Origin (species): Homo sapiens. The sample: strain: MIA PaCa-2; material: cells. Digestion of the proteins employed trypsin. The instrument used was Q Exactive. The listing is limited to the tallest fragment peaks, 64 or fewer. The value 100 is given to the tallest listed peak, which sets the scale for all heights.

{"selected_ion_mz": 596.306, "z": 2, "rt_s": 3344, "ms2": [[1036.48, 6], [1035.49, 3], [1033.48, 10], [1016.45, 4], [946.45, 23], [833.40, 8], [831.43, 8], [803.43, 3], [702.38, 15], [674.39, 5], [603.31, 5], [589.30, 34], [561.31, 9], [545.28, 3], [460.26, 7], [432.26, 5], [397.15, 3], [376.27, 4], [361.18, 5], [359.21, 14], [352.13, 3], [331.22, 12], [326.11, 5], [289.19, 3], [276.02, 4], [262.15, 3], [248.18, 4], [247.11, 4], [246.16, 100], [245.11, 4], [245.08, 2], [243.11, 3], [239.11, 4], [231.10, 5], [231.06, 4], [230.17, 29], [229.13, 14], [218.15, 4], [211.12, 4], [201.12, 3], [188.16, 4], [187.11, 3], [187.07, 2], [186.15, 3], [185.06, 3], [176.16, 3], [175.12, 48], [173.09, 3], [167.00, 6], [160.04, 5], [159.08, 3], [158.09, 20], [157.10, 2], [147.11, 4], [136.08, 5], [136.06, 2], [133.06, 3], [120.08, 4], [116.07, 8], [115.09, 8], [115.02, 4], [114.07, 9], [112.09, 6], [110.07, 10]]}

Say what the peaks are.
y1 175.12, y2 246.16, y3 361.18, y5 603.31, y7 833.40, b1 359.21, b2 460.26, b3 589.30, b4 702.38, b5 831.43, b6 946.45, y1-NH3 158.09, y2-NH3 229.13, a1 331.22, a2 432.26, a3 561.31, a4 674.39, a5 803.43, int. DA-CO 159.08, int. DA 187.07, int. TE 231.10, int. ED 245.08, Imm-R-NH3 112.09, whole tag 230.17

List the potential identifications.
[+229.1629]-ETELEDAR
P(correct): 0.99

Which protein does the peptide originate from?
SH3 domain-binding protein 5 (SH3BP5, O60239), residues 63 to 70.

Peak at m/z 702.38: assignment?
The identity of the m/z 702.38 peak is b4: the first 4 residues (ETEL), charge 1+.